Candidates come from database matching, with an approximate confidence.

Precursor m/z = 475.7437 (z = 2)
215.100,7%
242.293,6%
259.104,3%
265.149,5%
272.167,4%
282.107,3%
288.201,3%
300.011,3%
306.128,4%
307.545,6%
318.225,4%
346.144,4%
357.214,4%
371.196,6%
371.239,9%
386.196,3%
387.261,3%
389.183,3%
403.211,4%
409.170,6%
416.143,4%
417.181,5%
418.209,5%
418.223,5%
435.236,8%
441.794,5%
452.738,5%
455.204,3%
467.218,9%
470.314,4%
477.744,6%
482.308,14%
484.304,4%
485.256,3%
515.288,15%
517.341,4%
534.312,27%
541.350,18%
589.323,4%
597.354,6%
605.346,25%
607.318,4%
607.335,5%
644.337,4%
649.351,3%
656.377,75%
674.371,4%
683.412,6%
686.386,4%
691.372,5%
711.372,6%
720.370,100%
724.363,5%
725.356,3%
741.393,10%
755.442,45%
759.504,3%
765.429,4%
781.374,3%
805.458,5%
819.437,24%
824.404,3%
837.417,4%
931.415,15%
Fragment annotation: 288.201 -> y(2) +IR | 435.236 -> y(3) +M[+15.9949] | 534.312 -> y(4) +V | 605.346 -> y(5) +A | 720.370 -> y(6) +D | 819.437 -> y(7) +V | 346.144 -> b(3) +MVD | 417.181 -> b(4) +A | 371.239 -> y(3)-CH4SO | 418.209 -> y(3)-NH3 | 541.350 -> y(5)-CH4SO | 656.377 -> y(6)-CH4SO | 755.442 -> y(7)-CH4SO | 389.183 -> a(4)
Ranked matches:
1. MVDAVM[+15.9949]IR [0.99]
Modified residues: oxidation on M6; Molecular formula: C39H71N11O12S2; Theoretical neutral mass: 949.4725 Da; Intensity explained: 58%; Organism: Caulobacter vibrioides

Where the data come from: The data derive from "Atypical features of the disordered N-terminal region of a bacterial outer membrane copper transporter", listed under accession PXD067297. Species: Caulobacter vibrioides NA1000. Conditions of this sample: strain: NA1000; medium: PYE. Digestion: trypsin. The experiment used timsTOF Pro as its mass spectrometer.